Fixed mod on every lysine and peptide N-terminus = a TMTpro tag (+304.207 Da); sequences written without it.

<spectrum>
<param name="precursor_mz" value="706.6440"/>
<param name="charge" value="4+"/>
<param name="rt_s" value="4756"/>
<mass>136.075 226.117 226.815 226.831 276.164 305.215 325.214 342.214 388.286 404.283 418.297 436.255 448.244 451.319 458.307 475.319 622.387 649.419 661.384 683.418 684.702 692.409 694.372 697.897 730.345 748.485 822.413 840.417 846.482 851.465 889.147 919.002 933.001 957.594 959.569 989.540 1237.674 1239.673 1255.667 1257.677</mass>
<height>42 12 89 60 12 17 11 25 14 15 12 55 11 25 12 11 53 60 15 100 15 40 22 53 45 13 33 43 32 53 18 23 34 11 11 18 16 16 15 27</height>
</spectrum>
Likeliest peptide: VAFVDDKSSSGYLYPQVALR [0.90]
Calculated mass: 2822.5464 Da
Error: +0.2 ppm
Explained intensity: 39%
Bond coverage: 9 of 19
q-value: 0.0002
Protein match: Alkylphosphonate ABC transporter (B9G79_14220, A0A1Z3NAY7)
Position in protein: 138-157
Species: Bdellovibrio bacteriovorus
Residues the ladder does not order: V4-K7, S8-G11, P15-Q16, V17-R20
Ions assigned: 458.307 is y4; 683.418 is y6; 342.214 is y6(2+); 846.482 is y7; 959.569 is y8; 404.283 is b1; 475.319 is b2; 622.387 is b3; 692.409 is b7(2+); 851.465 is b11(2+); 933.001 is b12(2+); 989.540 is b13(2+); 136.075 is Imm-Y; 305.215 is whole tag

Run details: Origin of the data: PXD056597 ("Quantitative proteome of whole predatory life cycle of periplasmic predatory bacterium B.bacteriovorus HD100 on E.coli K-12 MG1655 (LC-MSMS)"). Material from Bdellovibrio bacteriovorus HD100 was analysed. The sample: strain: HD100 and K-12 MG1655; material: cell pellet; genotype: wild type; medium: Ca/HEPES buffer. Proteolysis: trypsin. Acquired on Orbitrap Fusion Lumos.